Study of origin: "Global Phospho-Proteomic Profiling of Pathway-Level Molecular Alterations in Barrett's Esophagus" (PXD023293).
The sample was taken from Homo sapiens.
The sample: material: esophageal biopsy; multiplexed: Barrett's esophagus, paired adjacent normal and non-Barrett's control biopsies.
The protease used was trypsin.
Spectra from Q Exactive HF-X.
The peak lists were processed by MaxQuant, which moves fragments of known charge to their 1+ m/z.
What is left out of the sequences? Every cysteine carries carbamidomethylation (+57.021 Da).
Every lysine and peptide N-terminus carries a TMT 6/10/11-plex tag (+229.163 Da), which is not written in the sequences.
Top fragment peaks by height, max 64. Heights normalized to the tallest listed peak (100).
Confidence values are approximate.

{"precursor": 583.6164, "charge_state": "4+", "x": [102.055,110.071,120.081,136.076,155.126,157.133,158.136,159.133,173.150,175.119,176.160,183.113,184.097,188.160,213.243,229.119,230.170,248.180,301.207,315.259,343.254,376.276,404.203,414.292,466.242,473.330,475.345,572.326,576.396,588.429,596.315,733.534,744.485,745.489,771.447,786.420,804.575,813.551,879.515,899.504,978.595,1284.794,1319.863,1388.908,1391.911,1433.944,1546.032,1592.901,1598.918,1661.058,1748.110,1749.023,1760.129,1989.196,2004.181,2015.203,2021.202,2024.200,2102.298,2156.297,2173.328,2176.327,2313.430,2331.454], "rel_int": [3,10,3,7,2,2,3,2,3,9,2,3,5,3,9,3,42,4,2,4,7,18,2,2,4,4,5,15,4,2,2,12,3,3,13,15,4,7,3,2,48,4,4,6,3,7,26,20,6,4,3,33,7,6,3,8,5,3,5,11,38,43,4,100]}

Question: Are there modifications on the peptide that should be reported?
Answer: No, there is none to report.

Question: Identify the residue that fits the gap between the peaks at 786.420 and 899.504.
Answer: Gap: 113.084 | Match: leucine or isoleucine (L/I) | Residue mass: 113.084

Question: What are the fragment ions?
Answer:
376.276 → y1
733.534 → y2
1319.863 → y5
1546.032 → y7
1661.058 → y8
1760.129 → y9
1989.196 → y11
343.254 → b1
572.326 → b3
786.420 → b5
899.504 → b6
1598.918 → b10
978.595 → b11^2
315.259 → a1
2331.454 → parent
230.170 → whole tag

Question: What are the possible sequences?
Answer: INDVDLINKDKK
Match confidence: 0.99

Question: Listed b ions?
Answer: b1, b3, b5, b6, b10 and b11.

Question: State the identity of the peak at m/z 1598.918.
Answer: At m/z 1598.918: b10, corresponding to the first 10 residues (INDVDLINKD), charge 1+.

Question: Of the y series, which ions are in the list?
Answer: y1, y2, y5, y7, y8, y9 and y11.

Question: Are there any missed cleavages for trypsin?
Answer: The sequence shows 2: after K9 and K11.